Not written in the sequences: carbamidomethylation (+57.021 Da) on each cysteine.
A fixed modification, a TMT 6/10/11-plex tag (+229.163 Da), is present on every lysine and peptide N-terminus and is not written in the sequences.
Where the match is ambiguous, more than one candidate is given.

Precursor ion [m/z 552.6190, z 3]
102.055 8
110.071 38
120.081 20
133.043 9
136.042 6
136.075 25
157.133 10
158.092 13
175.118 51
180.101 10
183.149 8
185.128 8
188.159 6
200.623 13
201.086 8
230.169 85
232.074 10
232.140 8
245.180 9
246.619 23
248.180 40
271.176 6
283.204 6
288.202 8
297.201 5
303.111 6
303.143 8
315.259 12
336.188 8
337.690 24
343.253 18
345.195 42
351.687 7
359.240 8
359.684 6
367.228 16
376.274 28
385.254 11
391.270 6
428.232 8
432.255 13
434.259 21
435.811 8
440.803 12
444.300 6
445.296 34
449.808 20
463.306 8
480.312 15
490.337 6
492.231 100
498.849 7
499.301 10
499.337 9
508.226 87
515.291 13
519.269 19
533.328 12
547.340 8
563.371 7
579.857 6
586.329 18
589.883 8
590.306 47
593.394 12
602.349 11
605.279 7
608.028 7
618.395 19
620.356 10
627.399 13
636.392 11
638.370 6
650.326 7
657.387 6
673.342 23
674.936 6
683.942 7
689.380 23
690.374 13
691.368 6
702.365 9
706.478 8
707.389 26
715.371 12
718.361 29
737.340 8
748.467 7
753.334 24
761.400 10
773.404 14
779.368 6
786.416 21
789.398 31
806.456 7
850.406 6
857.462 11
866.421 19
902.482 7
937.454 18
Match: FGVSSVAEAM[+15.9949]SLGR
Match confidence: 90%
PTMs: oxidation on M10 | Elemental formula: C68[13C]4H119N18[15N]O23S | Calculated mass: 1654.8551 Da | Share of listed intensity explained: 23% | Bonds covered: 10 of 13 | Source protein: DNA polymerase delta catalytic subunit (Pold1, P52431) | Protein positions: 761-774 | Precursor neutral mass: 1654.835 Da | Stretches of unproven order: F1-G2, A9-M10, S11-L12
What each peak is:
imm E	102.055
imm F	120.081
y1-NH3	158.092
y1	175.118
tag ion	230.169
y2	232.140
y4	432.255
b2	434.259
y5-CH4SO	515.291
b3	533.328
y6-CH4SO	586.329
b4-H2O	602.349
b4	620.356
y6	650.326
b5-H2O	689.380
b5	707.389
y7-CH4SO	715.371
y7	779.368
b6	806.456
y8	850.406

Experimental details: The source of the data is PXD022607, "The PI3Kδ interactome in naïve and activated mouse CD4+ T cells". Species: Mus musculus. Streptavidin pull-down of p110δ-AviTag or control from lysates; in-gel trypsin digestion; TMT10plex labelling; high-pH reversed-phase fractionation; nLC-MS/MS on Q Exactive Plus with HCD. Recorded for this sample: material: CD4+ T cell blasts; extract: streptavidin affinity purification; mixed: p110δ-AviTag vs control pull-down, unstimulated vs TCR-stimulated. The enzyme used for digestion was trypsin. These are HCD spectra acquired on Q Exactive Plus.